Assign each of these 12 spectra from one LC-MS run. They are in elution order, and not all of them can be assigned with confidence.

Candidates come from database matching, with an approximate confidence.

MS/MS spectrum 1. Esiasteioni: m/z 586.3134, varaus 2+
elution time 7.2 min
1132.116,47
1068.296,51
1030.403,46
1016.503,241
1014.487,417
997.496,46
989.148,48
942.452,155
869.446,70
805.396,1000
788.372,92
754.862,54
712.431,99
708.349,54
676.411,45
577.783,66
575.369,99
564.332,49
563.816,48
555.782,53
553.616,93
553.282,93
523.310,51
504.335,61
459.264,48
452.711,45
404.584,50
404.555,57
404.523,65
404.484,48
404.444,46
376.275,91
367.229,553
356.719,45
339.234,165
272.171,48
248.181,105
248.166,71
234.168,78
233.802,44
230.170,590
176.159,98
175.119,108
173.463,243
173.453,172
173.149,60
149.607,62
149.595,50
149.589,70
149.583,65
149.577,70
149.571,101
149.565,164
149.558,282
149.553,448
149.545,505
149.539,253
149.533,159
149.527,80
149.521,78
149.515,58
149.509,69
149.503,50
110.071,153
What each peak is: {"175.12": "y(1)", "708.35": "y(5)", "805.40": "y(6)", "367.23": "b(1)", "869.45": "b(5)", "997.50": "b(6)", "788.37": "y(6)-NH3", "339.23": "a(1)", "110.07": "Imm-H", "230.17": "tag ion"}
ID: (tmt)-HPQYNQR
Estimated probability: 80%
Competing matches: something unlisted (confidence 20%)

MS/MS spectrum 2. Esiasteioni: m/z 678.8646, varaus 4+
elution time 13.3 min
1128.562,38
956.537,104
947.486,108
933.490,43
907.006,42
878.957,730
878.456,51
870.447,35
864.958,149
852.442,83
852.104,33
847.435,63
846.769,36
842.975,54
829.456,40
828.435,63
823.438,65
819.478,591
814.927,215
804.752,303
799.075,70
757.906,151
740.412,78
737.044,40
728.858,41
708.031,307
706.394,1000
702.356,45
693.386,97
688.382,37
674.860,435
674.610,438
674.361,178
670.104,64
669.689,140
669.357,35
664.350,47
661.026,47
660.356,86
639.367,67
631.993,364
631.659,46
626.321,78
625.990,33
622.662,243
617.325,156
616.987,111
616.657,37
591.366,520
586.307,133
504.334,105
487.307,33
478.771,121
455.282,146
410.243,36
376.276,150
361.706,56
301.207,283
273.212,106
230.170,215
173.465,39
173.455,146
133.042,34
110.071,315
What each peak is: {"376.28": "y(1)", "504.33": "y(2)", "591.37": "y(3)", "706.39": "y(4)", "819.48": "y(5)", "410.24": "y(5)++", "956.54": "y(6)", "478.77": "y(6)++", "664.35": "y(9)++", "842.98": "y(10)++", "907.01": "y(11)++", "804.75": "y(17)+++", "301.21": "b(1)", "455.28": "b(3)", "639.37": "b(5)", "740.41": "b(6)", "693.39": "b(9)++", "757.91": "b(10)++", "814.93": "b(11)++", "878.96": "b(12)++", "947.49": "b(13)++", "631.99": "b(13)+++", "669.69": "b(14)+++", "708.03": "b(15)+++", "737.04": "b(16)+++", "487.31": "y(2)-NH3", "688.38": "y(4)-H2O", "870.45": "b(12)-NH3++", "273.21": "a(1)", "674.36": "precursor-H2O++++", "674.61": "precursor-NH3++++", "110.07": "Imm-H", "133.04": "Imm-C(cam)", "230.17": "tag ion", "674.86": "precursor-NH3++++ isotope"}
ID: (tmt)-APGPSTC(cam)QK(tmt)ENQHLDSQK(tmt)
Estimated probability: 99%

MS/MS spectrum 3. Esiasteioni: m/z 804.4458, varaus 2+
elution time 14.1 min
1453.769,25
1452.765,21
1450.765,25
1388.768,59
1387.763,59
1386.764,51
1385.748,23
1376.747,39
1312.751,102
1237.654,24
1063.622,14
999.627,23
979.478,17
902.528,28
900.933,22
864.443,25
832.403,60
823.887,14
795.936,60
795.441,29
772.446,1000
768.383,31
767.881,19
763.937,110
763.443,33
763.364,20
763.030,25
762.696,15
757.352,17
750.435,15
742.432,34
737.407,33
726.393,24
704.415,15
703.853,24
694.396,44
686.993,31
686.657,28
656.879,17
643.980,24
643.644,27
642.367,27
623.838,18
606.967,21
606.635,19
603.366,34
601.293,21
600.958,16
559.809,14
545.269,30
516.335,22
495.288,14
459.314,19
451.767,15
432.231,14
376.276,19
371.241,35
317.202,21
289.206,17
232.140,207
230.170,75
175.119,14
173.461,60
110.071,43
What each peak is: {"175.12": "y(1)", "232.14": "y(2)", "545.27": "y(5)", "902.53": "y(6)", "451.77": "y(6)++", "317.20": "b(1)", "1063.62": "b(5)", "1376.75": "b(8)", "642.37": "b(4)-CH4SO", "999.63": "b(5)-CH4SO", "1312.75": "b(8)-CH4SO", "289.21": "a(1)", "772.45": "precursor-CH4SO++", "795.44": "precursor-H2O++", "795.94": "precursor-NH3++", "230.17": "tag ion"}
ID: (tmt)-SM(ox)LEK(tmt)PTDGR
Estimated probability: 99%

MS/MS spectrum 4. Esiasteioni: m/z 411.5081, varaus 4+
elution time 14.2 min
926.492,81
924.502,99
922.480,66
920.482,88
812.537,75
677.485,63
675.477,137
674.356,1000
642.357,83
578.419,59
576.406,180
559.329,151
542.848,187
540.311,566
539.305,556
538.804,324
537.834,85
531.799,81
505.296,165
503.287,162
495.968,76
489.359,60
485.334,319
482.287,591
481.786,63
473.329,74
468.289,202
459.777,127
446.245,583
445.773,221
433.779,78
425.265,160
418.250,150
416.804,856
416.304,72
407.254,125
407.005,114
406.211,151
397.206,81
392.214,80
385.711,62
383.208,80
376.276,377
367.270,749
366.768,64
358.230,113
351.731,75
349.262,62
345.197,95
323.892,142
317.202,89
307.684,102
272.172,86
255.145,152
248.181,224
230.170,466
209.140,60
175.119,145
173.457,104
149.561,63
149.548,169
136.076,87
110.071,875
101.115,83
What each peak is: {"376.28": "y(1)", "367.27": "y(2)++", "416.80": "y(3)++", "485.33": "y(4)++", "323.89": "y(4)+++", "542.85": "y(5)++", "317.20": "b(1)", "446.25": "b(2)", "559.33": "b(3)", "674.36": "b(4)", "406.21": "b(5)++", "397.21": "b(5)-H2O++", "418.25": "a(2)", "407.01": "precursor-H2O++++", "407.25": "precursor-NH3++++", "110.07": "Imm-H", "230.17": "tag ion"}
ID: (tmt)-SEIDHVK(tmt)K(tmt)
Estimated probability: 99%

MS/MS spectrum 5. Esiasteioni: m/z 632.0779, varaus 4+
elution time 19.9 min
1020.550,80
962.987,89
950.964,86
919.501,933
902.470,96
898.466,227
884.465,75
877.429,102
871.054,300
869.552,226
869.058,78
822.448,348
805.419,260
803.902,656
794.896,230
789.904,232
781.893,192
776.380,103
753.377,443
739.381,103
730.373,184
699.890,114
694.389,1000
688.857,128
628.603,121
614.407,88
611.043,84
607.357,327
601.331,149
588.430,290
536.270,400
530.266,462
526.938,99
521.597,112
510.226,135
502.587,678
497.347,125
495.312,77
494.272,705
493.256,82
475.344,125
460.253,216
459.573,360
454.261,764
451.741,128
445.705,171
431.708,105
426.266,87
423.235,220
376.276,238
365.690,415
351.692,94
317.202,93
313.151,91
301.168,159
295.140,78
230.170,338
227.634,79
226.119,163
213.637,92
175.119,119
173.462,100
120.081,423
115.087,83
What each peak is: {"175.12": "y(1)", "423.24": "y(3)", "494.27": "y(4)", "607.36": "y(5)", "694.39": "y(6)", "822.45": "y(7)", "919.50": "y(8)", "460.25": "y(8)++", "1020.55": "y(9)", "898.47": "y(13)++", "962.99": "y(14)++", "317.20": "b(1)", "454.26": "b(2)", "227.63": "b(2)++", "601.33": "b(3)", "301.17": "b(3)++", "730.37": "b(4)", "365.69": "b(4)++", "445.71": "b(5)++", "510.23": "b(6)++", "688.86": "b(7)++", "459.57": "b(7)+++", "753.38": "b(8)++", "502.59": "b(8)+++", "803.90": "b(9)++", "536.27": "b(9)+++", "805.42": "y(7)-NH3", "902.47": "y(8)-NH3", "451.74": "y(8)-NH3++", "794.90": "b(9)-H2O++", "950.96": "b(12)-H2O++", "426.27": "a(2)", "226.12": "internal-PQ", "295.14": "internal-PQS-H2O", "313.15": "internal-PQS", "776.38": "internal-EC(cam)EK(tmt)", "120.08": "Imm-F", "230.17": "tag ion"}
ID: (tmt)-SHFEC(cam)EK(tmt)ETPQSLAFTR
Estimated probability: 99%

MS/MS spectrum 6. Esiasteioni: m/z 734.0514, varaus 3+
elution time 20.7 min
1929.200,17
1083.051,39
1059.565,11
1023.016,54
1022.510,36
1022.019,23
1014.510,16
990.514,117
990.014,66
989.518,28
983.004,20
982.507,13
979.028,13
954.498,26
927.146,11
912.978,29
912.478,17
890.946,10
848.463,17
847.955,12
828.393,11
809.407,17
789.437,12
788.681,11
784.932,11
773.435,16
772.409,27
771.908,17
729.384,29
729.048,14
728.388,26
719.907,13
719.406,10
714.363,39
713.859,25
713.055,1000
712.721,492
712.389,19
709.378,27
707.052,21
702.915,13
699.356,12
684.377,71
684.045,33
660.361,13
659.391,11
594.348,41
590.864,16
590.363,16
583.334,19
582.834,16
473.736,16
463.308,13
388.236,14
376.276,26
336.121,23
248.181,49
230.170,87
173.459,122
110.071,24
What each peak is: {"376.28": "y(1)", "463.31": "y(2)", "594.35": "y(3)", "709.38": "y(4)", "590.36": "y(6)++", "719.41": "y(8)++", "847.96": "y(10)++", "912.48": "y(11)++", "699.36": "b(4)-CH4SO", "828.39": "b(5)-CH4SO", "712.72": "precursor-CH4SO+++", "230.17": "tag ion", "590.86": "y(6)++ isotope", "713.06": "precursor-CH4SO+++ isotope", "719.91": "y(8)++ isotope", "848.46": "y(10)++ isotope", "912.98": "y(11)++ isotope"}
ID: (tmt)-M(ox)EQEEELK(tmt)DMSK(tmt)
Estimated probability: 90%

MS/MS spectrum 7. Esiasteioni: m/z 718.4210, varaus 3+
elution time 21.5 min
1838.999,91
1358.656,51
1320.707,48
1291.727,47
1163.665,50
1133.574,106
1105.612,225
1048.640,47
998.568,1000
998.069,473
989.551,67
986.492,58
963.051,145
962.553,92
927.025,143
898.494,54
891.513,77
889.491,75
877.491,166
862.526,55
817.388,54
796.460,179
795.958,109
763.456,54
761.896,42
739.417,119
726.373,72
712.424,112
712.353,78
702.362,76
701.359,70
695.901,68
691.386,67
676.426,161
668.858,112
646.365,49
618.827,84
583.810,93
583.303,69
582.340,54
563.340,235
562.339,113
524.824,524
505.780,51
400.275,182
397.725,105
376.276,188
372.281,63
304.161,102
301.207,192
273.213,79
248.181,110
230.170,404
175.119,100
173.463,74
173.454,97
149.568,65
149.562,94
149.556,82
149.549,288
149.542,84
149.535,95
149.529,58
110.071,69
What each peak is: {"376.28": "y(1)", "562.34": "y(3)", "691.39": "y(4)", "1048.64": "y(5)", "524.82": "y(5)++", "1163.67": "y(6)", "582.34": "y(6)++", "1291.73": "y(7)", "646.37": "y(7)++", "695.90": "y(8)++", "739.42": "y(9)++", "795.96": "y(10)++", "877.49": "y(11)++", "927.03": "y(12)++", "301.21": "b(1)", "400.28": "b(2)", "563.34": "b(3)", "676.43": "b(4)", "763.46": "b(5)", "862.53": "b(6)", "1105.61": "b(8)", "796.46": "b(10)++", "889.49": "b(12)++", "273.21": "a(1)", "372.28": "a(2)", "230.17": "tag ion"}
ID: (tmt)-AVYISVQDK(tmt)EGEK(tmt)
Estimated probability: 99%

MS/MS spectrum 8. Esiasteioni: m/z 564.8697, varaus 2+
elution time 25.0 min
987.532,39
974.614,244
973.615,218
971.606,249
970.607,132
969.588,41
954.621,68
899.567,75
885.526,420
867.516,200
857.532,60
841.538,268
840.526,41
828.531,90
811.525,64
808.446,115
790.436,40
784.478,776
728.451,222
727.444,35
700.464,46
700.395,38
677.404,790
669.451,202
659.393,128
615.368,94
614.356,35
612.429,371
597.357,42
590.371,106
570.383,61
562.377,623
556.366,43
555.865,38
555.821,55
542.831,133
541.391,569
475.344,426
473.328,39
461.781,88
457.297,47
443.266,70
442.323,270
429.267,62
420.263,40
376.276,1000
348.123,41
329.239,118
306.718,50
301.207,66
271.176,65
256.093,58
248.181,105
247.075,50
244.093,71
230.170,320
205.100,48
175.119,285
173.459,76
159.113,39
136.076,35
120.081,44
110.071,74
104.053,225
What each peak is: {"175.12": "y(1)", "828.53": "y(7)", "301.21": "b(1)", "429.27": "b(2)", "615.37": "b(4)", "728.45": "b(5)", "841.54": "b(6)", "954.62": "b(7)", "271.18": "y(2)-NH3", "597.36": "b(4)-H2O", "555.87": "precursor-H2O++", "230.17": "tag ion", "556.37": "precursor-H2O++ isotope"}
ID: (tmt)-AQVSLLIR
Estimated probability: 90%
Probably co-isolated: (tmt)-VLVAGDTMDSVK(tmt), 3+, precursor 564.99. Ions: y(1) 376.28, b(2) 442.32, y(2) 475.34, b(3) 541.39, y(3) 562.38, b(4) 612.43, b(5) 669.45, y(4) 677.40, b(6) 784.48, y(5) 808.45, b(7) 885.53

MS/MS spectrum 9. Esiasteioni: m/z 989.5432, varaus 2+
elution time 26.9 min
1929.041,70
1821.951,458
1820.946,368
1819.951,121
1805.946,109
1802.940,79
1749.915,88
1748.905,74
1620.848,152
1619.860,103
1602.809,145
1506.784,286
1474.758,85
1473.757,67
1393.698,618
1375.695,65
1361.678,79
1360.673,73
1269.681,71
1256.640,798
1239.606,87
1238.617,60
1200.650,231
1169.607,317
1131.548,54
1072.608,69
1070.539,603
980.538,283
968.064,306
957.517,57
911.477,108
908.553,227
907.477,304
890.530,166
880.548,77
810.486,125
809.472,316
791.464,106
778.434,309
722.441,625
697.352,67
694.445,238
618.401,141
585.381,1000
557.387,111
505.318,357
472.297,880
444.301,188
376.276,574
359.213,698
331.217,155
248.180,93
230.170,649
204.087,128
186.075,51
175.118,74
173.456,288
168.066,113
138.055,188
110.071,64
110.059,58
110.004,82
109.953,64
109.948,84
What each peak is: {"376.28": "y(1)", "505.32": "y(2)", "618.40": "y(3)", "778.43": "y(4)", "907.48": "y(5)", "1070.54": "y(6)", "1169.61": "y(7)", "1256.64": "y(8)", "1393.70": "y(9)", "697.35": "y(9)++", "1506.78": "y(10)", "1619.86": "y(11)", "359.21": "b(1)", "472.30": "b(2)", "585.38": "b(3)", "722.44": "b(4)", "809.47": "b(5)", "1200.65": "b(8)", "1360.67": "b(9)", "1473.76": "b(10)", "1602.81": "b(11)", "1239.61": "y(8)-NH3", "1375.70": "y(9)-H2O", "791.46": "b(5)-H2O", "890.53": "b(6)-H2O", "331.22": "a(1)", "444.30": "a(2)", "557.39": "a(3)", "694.45": "a(4)", "980.54": "precursor-H2O++", "110.07": "Imm-H", "230.17": "tag ion", "1361.68": "b(9) isotope", "1474.76": "b(10) isotope"}
ID: (tmt)-EILHSVYEC(cam)IEK(tmt)
Estimated probability: 99%

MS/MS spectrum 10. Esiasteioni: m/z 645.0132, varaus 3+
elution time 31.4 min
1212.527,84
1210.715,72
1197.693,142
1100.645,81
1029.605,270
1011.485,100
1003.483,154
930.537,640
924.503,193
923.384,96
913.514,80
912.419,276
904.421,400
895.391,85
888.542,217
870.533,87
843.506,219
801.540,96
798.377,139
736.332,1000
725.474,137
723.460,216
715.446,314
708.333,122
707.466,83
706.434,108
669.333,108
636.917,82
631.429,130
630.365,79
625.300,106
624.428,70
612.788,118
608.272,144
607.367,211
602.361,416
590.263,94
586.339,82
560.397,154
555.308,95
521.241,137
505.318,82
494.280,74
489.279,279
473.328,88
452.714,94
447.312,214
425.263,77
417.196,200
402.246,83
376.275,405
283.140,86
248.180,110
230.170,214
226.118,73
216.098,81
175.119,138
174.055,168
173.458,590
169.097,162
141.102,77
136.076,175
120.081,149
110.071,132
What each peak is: {"175.12": "y(1)", "402.25": "y(3)", "489.28": "y(4)", "602.36": "y(5)", "715.45": "y(6)", "843.51": "y(7)", "930.54": "y(8)", "1029.61": "y(9)", "1100.65": "y(10)", "1197.69": "y(11)", "521.24": "b(2)", "608.27": "b(3)", "736.33": "b(4)", "904.42": "b(6)", "1003.48": "b(7)", "913.51": "y(8)-NH3", "590.26": "b(3)-H2O", "708.33": "a(4)", "141.10": "internal-PA-CO", "169.10": "internal-PA", "216.10": "internal-SQ", "226.12": "internal-QP", "230.17": "tag ion"}
ID: (tmt)-MC(cam)SQPAVSQLLSNIR
Estimated probability: 99%

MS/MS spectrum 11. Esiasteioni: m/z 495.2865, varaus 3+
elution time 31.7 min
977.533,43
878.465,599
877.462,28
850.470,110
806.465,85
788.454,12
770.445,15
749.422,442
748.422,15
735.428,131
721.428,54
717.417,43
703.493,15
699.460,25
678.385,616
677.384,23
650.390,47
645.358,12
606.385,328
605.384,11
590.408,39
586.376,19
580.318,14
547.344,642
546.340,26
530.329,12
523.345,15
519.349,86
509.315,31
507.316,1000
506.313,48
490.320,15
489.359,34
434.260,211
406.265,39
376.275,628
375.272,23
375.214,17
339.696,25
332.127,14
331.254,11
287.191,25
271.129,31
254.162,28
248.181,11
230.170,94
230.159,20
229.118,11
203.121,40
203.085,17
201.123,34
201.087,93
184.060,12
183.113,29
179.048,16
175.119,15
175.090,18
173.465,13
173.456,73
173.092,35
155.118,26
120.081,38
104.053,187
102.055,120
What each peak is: {"376.28": "y(1)", "507.32": "y(2)", "254.16": "y(2)++", "606.39": "y(3)", "735.43": "y(4)", "806.47": "y(5)", "287.19": "b(1)", "434.26": "b(2)", "547.34": "b(3)", "678.39": "b(4)", "749.42": "b(5)", "878.47": "b(6)", "977.53": "b(7)", "717.42": "y(4)-H2O", "788.45": "y(5)-H2O", "406.27": "a(2)", "519.35": "a(3)", "650.39": "a(4)", "721.43": "a(5)", "850.47": "a(6)", "173.09": "internal-AE-CO", "175.09": "internal-MA-CO", "201.09": "internal-AE", "201.12": "internal-EV-CO", "203.09": "internal-MA", "229.12": "internal-EV", "332.13": "internal-MAE", "102.06": "Imm-E", "104.05": "Imm-M", "120.08": "Imm-F", "230.17": "tag ion"}
ID: (tmt)-GFIMAEVMK(tmt)
Estimated probability: 99%

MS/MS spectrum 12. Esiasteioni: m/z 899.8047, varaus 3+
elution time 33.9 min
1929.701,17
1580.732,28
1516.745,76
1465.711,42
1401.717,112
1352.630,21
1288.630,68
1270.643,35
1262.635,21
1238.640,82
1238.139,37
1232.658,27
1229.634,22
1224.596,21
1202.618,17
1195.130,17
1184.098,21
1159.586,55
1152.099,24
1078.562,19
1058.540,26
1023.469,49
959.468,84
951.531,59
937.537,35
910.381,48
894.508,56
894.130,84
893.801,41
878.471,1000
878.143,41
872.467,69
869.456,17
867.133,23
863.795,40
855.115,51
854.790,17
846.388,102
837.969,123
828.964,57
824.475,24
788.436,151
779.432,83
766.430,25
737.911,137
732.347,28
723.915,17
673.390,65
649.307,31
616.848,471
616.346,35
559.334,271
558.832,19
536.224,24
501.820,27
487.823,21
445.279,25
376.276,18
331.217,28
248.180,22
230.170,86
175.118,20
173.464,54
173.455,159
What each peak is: {"175.12": "y(1)", "536.22": "y(4)", "649.31": "y(5)", "910.38": "y(7)", "1023.47": "y(8)", "1352.63": "y(11)", "1465.71": "y(12)", "1580.73": "y(13)", "1184.10": "y(18)++", "331.22": "b(1)", "445.28": "b(4)++", "501.82": "b(5)++", "559.33": "b(6)++", "616.85": "b(7)++", "673.39": "b(8)++", "737.91": "b(9)++", "788.44": "b(10)++", "837.97": "b(11)++", "894.51": "b(12)++", "951.53": "b(13)++", "732.35": "y(6)-CH4SO", "846.39": "y(7)-CH4SO", "959.47": "y(8)-CH4SO", "1058.54": "y(9)-CH4SO", "1159.59": "y(10)-CH4SO", "1288.63": "y(11)-CH4SO", "1401.72": "y(12)-CH4SO", "1516.75": "y(13)-CH4SO", "1152.10": "y(18)-CH4SO++", "779.43": "b(10)-H2O++", "828.96": "b(11)-H2O++", "878.47": "precursor-CH4SO+++", "893.80": "precursor-H2O+++", "894.13": "precursor-NH3+++", "230.17": "tag ion"}
ID: (tmt)-TSNK(tmt)IDDIETVINM(ox)LC(cam)NSR
Estimated probability: 99%

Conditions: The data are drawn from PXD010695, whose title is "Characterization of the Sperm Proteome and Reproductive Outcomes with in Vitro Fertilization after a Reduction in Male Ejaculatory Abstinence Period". The sample derives from Homo sapiens. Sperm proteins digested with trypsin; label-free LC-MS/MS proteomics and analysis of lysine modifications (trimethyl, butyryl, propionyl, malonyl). Experimental condition: material: sperm from semen; clinical group: normal. The proteins were cleaved with trypsin. The fragmentation method was HCD, and the measurements were made on Orbitrap Fusion.